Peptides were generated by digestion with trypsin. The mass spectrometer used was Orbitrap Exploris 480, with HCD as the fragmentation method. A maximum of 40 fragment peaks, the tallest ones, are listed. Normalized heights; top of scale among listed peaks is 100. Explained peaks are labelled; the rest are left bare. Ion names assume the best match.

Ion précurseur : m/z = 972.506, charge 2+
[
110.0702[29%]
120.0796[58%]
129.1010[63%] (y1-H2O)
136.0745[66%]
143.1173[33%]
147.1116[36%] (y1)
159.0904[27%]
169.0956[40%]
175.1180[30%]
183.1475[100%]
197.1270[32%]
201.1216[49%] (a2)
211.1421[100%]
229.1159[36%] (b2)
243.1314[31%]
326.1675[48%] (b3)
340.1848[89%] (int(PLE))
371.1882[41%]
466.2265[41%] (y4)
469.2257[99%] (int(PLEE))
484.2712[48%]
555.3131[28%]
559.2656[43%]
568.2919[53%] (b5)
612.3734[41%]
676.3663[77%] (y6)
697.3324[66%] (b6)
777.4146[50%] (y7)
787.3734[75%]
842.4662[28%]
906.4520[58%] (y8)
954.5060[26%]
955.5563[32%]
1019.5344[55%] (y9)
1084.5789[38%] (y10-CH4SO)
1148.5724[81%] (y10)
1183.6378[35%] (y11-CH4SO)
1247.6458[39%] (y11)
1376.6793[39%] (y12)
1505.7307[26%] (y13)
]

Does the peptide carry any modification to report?
Yes, the peptide bears oxidation on M15.

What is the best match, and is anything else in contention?
DLPLEEVEIETPITM[Oxidation]AK [0.90]

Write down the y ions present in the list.
y1, y4, y6, y7, y8, y9, y10, y11, y12 and y13.

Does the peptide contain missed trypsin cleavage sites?
Missed cleavages: none.

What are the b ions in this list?
b2, b3, b5 and b6.

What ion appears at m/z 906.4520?
Ion: y8. m/z: 906.4520. Corresponds to the last 8 residues (ETPITMAK), charge 1+.